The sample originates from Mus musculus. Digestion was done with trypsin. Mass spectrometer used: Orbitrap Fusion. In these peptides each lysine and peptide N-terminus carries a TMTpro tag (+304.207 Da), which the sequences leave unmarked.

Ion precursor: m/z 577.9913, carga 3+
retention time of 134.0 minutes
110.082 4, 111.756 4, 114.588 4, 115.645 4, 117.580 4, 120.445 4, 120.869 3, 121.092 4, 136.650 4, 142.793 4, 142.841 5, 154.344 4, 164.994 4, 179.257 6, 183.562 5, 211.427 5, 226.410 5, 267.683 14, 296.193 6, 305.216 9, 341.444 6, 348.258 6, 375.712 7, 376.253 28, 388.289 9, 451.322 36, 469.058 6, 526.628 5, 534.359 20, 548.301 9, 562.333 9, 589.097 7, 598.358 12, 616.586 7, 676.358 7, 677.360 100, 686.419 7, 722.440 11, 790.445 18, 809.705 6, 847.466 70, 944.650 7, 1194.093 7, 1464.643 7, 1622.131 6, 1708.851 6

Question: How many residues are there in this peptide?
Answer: 10 residues.

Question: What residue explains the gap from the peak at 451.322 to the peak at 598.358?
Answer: A difference of 147.036 is observed; it matches methionine (M) with oxidation, residue mass 147.035.

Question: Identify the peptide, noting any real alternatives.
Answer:
* AWDIGVSTM(+15.99)K (confidence 99%)

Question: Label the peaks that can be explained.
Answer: {"451.32": "y1+", "598.36": "y2+", "376.25": "b1+", "562.33": "b2+", "677.36": "b3+", "790.45": "b4+", "847.47": "b5+", "534.36": "y2-CH4SO+", "722.44": "y4-CH4SO+", "348.26": "a1+", "305.22": "cleaved tag"}

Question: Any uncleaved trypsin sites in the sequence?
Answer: It has none.